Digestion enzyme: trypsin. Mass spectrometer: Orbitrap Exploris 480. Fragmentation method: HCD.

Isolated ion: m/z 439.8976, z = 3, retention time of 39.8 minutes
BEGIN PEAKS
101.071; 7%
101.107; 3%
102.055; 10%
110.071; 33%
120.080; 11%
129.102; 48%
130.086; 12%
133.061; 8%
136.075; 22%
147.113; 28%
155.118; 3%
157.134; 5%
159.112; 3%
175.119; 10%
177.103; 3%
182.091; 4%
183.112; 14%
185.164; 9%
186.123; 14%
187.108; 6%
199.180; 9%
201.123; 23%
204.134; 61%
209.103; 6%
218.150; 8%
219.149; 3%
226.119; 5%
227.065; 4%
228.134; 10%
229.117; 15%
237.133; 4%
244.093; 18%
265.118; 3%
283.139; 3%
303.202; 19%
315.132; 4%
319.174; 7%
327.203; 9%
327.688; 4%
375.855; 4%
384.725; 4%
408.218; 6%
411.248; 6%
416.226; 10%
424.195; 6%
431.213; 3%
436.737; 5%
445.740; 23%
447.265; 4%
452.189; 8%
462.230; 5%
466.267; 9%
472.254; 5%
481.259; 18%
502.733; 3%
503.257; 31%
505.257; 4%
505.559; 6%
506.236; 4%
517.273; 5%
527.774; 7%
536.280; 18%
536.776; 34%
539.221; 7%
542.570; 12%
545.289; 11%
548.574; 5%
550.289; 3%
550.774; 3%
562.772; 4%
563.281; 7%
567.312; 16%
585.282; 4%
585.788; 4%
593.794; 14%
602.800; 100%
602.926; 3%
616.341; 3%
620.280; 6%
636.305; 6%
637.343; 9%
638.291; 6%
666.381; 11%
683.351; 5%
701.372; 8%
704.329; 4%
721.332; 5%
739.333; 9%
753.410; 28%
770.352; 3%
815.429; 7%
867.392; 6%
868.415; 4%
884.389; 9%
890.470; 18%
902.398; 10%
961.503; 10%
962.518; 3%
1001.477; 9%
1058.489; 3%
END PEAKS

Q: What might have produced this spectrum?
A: LDQAHSVTYVGK
Reliability: high

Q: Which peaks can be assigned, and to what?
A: 147.11: y1 +K; 204.13: y2 +G; 303.20: y3 +V; 466.27: y4 +Y; 567.31: y5 +T; 666.38: y6 +V; 753.41: y7 +S; 890.47: y8 +H; 445.74: y8++; 961.50: y9 +A; 481.26: y9++; 545.29: y10++ +Q; 602.80: y11++ +D; 229.12: b2 +LD; 283.14: b5++ +QAH; 129.10: y1-H2O; 130.09: y1-NH3; 186.12: y2-H2O; 187.11: y2-NH3; 550.29: y5-NH3; 436.74: y8-H2O++; 472.25: y9-H2O++; 536.28: y10-H2O++; 536.78: y10-NH3++; 593.79: y11-H2O++; 201.12: a2; 209.10: internal AH; 244.09: internal DQ; 265.12: internal TY; 315.13: internal DQA; 424.20: internal QAHS; 452.19: internal DQAH; 101.07: imm Q; 101.11: imm K; 110.07: imm H; 136.08: imm Y

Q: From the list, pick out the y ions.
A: y1, y2, y3, y4, y5, y6, y7, y8, y9, y10 and y11.

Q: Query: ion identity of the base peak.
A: What appears at m/z 602.800 is y11++, namely the last 11 residues (DQAHSVTYVGK), charge 2+.

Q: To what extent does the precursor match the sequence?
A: The mass error is -1.1 ppm, as the calculated m/z is 439.8981.